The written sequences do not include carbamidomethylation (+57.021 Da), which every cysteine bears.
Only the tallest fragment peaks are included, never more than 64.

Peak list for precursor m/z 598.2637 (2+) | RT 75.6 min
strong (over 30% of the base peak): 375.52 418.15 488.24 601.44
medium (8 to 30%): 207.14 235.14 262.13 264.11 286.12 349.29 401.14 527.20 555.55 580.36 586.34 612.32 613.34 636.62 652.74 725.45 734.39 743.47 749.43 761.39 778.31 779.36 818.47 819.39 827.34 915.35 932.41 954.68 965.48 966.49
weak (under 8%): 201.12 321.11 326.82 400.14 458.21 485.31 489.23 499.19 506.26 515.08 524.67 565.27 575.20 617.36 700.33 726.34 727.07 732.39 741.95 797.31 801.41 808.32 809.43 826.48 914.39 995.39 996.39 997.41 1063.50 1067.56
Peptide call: SFNFGGPAPGMN (0.99)
PTMs: none
Error: +0.0 ppm
Explained intensity: 31%
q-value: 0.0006
Protein's organism: Mus musculus
Measured neutral mass: 1194.513 Da
Cleavage: one end was not made by the enzyme
Order not shown by the fragments: S1-F2, N3-F4, P9-G10
Ions assigned:
207.14 → a2
235.14 → b2
264.11 → y2
400.14 → y4-H2O
401.14 → y4-NH3
418.15 → y4
489.23 → y5
586.34 → y6
700.33 → y8
761.39 → b8-NH3
778.31 → b8
914.39 → b10-H2O
915.35 → b10-NH3
932.41 → b10
1063.50 → b11

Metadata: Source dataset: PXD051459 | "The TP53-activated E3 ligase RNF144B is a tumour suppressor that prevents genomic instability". Sample origin: Mus musculus. Recorded for this sample: material: oncogene-expressing (E1A, HRas G12V) mouse embryonic fibroblasts; genotype: control shRNA (Renilla); medium: DMEM with 10% FBS. Digested with trypsin. Fragment spectra were generated by HCD and measured on Orbitrap Eclipse. Fragment m/z values are accurate only to about 0.5.